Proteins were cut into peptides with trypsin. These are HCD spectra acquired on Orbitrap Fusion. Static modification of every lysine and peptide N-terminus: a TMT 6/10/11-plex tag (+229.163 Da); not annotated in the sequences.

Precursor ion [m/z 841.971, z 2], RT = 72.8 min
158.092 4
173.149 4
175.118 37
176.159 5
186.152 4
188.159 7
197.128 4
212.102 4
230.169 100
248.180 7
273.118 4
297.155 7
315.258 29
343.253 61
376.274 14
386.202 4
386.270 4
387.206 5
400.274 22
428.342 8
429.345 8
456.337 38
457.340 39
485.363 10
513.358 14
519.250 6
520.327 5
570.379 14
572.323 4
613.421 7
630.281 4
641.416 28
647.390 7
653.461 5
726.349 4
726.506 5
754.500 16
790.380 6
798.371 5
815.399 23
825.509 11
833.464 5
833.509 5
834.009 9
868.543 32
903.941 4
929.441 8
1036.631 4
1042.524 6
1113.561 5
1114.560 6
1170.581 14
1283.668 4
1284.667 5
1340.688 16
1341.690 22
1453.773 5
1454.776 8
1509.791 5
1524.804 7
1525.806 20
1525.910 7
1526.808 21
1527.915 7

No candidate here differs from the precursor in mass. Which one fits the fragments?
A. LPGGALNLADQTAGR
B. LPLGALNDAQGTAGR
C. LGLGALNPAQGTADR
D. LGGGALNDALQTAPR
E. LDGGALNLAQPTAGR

C. Matched b and y ions per candidate: 4 for A, 3 for B, 17 for C, 6 for D and 4 for E.

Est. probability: 0.99
What each peak is: y1 = 175.118, y5 = 519.250, y8 = 815.399, y9 = 929.441, y10 = 1042.524, y11 = 1113.561, y12 = 1170.581, y13 = 1283.668, y14 = 1340.688, b1 = 343.253, b2 = 400.274, b3 = 513.358, b4 = 570.379, b5 = 641.416, b6 = 754.500, b7 = 868.543, b9 = 1036.631, y1-NH3 = 158.092, y2-NH3 = 273.118, y6-NH3 = 630.281, y8-NH3 = 798.371, a1 = 315.258, a3 = 485.363, a5 = 613.421, a6 = 726.506, parent-NH3^2+ = 833.464, internal NP = 212.102, internal PAQ = 297.155, intact tag = 230.169, y11 13C = 1114.560, y13 13C = 1284.667, y14 13C = 1341.690